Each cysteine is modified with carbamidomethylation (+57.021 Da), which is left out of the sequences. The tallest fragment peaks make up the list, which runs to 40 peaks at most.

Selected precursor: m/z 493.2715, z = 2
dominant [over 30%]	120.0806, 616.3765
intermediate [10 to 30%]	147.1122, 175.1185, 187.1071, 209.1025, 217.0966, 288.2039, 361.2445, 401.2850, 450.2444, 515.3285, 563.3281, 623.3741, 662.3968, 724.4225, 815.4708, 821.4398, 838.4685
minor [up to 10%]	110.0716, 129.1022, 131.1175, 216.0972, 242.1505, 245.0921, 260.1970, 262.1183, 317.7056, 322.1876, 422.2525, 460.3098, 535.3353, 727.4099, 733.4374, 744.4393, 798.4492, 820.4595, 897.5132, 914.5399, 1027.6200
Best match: FNTYVTLK (almost certain)
Chemical formula: C47H72N10O13
Share of listed intensity explained: 44%
Bond coverage: 7 of 7
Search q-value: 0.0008
Measured neutral mass: 984.528 Da
Order taken from the database: none
Interpreted peaks:
* 147.1122 = y1
* 260.1970 = y2
* 361.2445 = y3
* 460.3098 = y4
* 623.3741 = y5
* 724.4225 = y6
* 838.4685 = y7
* 262.1183 = b2
* 129.1022 = y1-H2O
* 820.4595 = y7-H2O
* 821.4398 = y7-NH3
* 245.0921 = b2-NH3
* 216.0972 = int NT
* 120.0806 = imm. F
Another precursor seems to contribute: LQAHLVAQTNLLR, 3+, precursor 492.96. Ions: y1 175.1185, b2 242.1505, y2 288.2039, y3 401.2850, b4 450.2444, y4 515.3285, b5 563.3281, y5 616.3765, b6 662.3968, b7 733.4374, y6 744.4393, y7 815.4708, y8 914.5399, y9 1027.6200

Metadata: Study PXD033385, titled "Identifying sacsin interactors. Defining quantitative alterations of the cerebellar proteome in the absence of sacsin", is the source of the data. Species listed for the study: Homo sapiens and Mus musculus. Digestion was done with trypsin. How were the ions fragmented? By HCD.